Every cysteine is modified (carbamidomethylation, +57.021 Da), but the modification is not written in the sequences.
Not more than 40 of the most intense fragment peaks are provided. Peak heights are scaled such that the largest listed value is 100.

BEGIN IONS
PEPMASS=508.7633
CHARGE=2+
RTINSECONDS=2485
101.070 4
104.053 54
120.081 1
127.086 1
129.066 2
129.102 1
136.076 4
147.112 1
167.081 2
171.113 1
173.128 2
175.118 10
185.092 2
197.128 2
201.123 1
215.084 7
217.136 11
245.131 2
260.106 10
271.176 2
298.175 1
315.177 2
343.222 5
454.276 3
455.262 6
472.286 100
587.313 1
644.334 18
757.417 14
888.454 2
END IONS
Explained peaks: y(1) (175.118) | y(4) (472.286) | y(5) (587.313) | y(6) (644.334) | y(7) (757.417) | y(8) (888.454) | b(2) (129.066) | b(3) (260.106) | y(2)-NH3 (271.176) | y(4)-H2O (454.276) | y(4)-NH3 (455.262) | a(2) (101.070) | internal-PS-H2O (167.081) | internal-LG (171.113) | internal-SI-CO (173.128) | internal-PS (185.092) | internal-SI (201.123) | internal-ML-CO (217.136) | internal-ML (245.131) | internal-PSI (298.175) | M immonium (104.053)
Proposed peptides: {"GAMLGDPSIR": "99%"}
Mods: none
Molecular formula: C42H73N13O14S
Share of listed intensity explained: 91%
Bonds covered: 6 of 9
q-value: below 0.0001
Protein: SPFH domain-containing protein (HMPREF9195_02068, A0AA87NQ55)
Protein positions: 271-280

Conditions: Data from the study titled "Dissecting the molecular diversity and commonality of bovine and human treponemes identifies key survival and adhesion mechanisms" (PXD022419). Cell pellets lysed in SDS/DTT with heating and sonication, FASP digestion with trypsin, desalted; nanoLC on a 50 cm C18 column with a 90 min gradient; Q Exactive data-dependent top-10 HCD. Recorded for this sample: material: cell pellet. Enzyme: trypsin. The mass spectrometer used for acquisition was Q Exactive.